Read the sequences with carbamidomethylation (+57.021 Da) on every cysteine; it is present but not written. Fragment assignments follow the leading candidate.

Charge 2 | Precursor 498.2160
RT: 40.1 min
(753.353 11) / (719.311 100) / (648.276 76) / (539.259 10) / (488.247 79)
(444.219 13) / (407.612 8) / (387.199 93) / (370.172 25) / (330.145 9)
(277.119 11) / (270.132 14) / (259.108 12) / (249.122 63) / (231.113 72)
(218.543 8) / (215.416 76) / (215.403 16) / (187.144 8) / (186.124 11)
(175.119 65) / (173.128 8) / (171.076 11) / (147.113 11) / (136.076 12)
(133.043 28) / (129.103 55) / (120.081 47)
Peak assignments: y1 +R 175.119, y3 +PD 387.199, y4 +T 488.247, y5 +C 648.276, y6 +A 719.311, b2 +EF 277.119, y3-NH3 370.172, b2-H2O 259.108, b3-H2O 330.145, a2 249.122, imm(F) 120.081, imm(C(cam)) 133.043
Leading candidate: EFACTPDR
Reliability: very strong
Competing matches: none found
Molecular formula: C41H62N12O15S
Theoretical neutral mass: 994.4178 Da
Bond coverage: 5 of 7
Protein: PorB subunit of pyruvate:flavodoxin oxidoreductase (NAMH_0243, B9L7Q9)

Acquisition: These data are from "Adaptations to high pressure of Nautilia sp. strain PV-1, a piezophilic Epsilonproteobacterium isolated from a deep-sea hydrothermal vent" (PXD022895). Species of origin: Nautilia sp. PV-1. Experimental condition: strain: PV-1; material: cells; genome: NZ_CP026530. Cleavage enzyme: trypsin. Source instrument: Q Exactive HF.